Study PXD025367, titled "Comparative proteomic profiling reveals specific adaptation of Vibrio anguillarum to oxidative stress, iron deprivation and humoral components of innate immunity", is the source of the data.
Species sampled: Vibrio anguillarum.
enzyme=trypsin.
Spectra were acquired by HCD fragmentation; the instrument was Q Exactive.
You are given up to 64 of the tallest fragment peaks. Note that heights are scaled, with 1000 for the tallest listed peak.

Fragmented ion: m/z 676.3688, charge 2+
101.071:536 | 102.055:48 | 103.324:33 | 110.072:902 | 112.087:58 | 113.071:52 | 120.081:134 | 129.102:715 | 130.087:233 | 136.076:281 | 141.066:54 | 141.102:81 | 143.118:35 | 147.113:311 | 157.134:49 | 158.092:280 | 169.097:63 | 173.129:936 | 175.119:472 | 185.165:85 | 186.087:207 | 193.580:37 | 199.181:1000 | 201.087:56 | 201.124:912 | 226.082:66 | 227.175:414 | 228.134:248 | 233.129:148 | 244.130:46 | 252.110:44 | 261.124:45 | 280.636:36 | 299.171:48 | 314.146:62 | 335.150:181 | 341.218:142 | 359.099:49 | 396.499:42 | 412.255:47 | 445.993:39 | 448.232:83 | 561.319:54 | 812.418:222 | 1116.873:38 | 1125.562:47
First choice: ILNAQHNLLC[Carbamidomethyl]R
Reliability: high
Next best: nothing close
Mods: carbamidomethylation on C10
Elemental formula: C57H98N20O16S
Calculated mass: 1350.7190 Da
Share of listed intensity explained: 47%
Cleavages seen: 8 of 10
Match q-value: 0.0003
Species: Vibrio anguillarum
Observed mass: 1350.723 Da
Residues the ladder does not order: H6-N7
Ion assignments: 101.071 (Q immonium), 110.072 (H immonium), 112.087 (R-NH3 immonium), 158.092 (y1-NH3), 175.119 (y1), 199.181 (a2), 227.175 (b2), 299.171 (int(LNA)), 314.146 (int(NAQ)), 335.150 (y2), 341.218 (b3), 412.255 (b4), 448.232 (y3), 561.319 (y4), 812.418 (y6), 1125.562 (y9)